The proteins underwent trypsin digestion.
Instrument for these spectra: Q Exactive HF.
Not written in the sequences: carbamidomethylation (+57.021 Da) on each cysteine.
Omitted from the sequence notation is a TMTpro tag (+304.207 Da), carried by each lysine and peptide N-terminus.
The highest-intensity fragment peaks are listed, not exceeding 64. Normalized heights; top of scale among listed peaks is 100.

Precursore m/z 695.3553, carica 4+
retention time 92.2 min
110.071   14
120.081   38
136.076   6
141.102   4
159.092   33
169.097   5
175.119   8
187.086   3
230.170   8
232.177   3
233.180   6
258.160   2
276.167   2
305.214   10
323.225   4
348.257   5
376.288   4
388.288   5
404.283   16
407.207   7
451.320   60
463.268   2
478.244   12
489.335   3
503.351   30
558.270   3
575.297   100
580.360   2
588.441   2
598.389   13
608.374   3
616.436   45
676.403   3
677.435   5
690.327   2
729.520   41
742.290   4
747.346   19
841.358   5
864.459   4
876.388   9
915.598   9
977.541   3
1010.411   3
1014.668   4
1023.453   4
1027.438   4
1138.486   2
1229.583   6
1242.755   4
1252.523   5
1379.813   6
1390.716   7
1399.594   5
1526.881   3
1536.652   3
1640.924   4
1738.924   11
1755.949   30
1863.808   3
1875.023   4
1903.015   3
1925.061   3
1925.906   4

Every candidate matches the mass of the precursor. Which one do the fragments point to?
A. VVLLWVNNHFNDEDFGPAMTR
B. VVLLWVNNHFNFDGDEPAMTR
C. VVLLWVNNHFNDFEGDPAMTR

VVLLWVNNHFNDFEGDPAMTR, choice C.

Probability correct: 99%
Fragment assignments: 175.119 y1 +R, 276.167 y2 +T, 407.207 y3 +M, 478.244 y4 +A, 575.297 y5 +P, 690.327 y6 +D, 747.346 y7 +G, 876.388 y8 +E, 1023.453 y9 +F, 1138.486 y10 +D, 1252.523 y11 +N, 1399.594 y12 +F, 1536.652 y13 +H, 1863.808 y16 +VNN, 404.283 b1 +V, 503.351 b2 +V, 616.436 b3 +L, 729.520 b4 +L, 915.598 b5 +W, 1014.668 b6 +V, 1242.755 b8 +NN, 1379.813 b9 +H, 1526.881 b10 +F, 1640.924 b11 +N, 1755.949 b12 +D, 1903.015 b13 +F, 558.270 y5-NH3, 1738.924 b12-NH3, 376.288 a1, 588.441 a3, 1875.023 a13, 141.102 int(PA-CO), 169.097 int(PA), 110.071 imm H, 120.081 imm F, 159.092 imm W, 305.214 intact tag